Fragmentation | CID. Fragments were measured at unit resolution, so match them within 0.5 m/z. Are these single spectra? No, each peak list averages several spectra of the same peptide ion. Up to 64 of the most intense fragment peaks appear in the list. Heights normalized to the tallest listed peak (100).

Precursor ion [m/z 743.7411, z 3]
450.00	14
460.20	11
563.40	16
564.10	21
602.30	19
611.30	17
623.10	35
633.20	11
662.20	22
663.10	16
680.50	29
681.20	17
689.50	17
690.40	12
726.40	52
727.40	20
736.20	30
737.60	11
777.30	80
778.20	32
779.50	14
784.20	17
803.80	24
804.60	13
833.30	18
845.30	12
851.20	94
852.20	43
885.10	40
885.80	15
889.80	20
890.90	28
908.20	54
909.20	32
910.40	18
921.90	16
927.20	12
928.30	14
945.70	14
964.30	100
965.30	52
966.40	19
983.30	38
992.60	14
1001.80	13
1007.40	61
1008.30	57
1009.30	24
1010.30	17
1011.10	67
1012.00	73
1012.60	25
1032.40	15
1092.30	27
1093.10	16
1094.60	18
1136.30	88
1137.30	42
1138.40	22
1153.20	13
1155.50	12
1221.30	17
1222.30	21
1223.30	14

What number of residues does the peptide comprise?
It contains 19 residues.

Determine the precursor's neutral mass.
Mass (neutral) 2228.201 Da, computed as (m/z − 1.00728) × 3.

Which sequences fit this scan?
Q[Gln->pyro-Glu]PLELVDMVEKLDLYITVK
Reliability: high

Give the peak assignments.
460.20 y4, 564.10 b5, 611.30 y10²⁺, 623.10 y5, 633.20 b11²⁺, 726.40 y12²⁺, 736.20 y6, 737.60 precursor-H2O³⁺, 784.20 y13²⁺, 803.80 b14²⁺, 833.30 y14²⁺ or y7-H2O, 851.20 y7, 852.20 y7 isotope, 885.10 b15²⁺, 889.80 y15²⁺, 964.30 y8, 965.30 y8 isotope, 983.30 b17-H2O²⁺, 992.60 b17²⁺, 1011.10 y17²⁺

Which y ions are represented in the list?
y4, y5, y6, y7, y8, y10, y12, y13, y15 and y17.

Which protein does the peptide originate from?
Small ribosomal subunit protein uS9 (rpsI, P0A7X3), residues 50 to 68.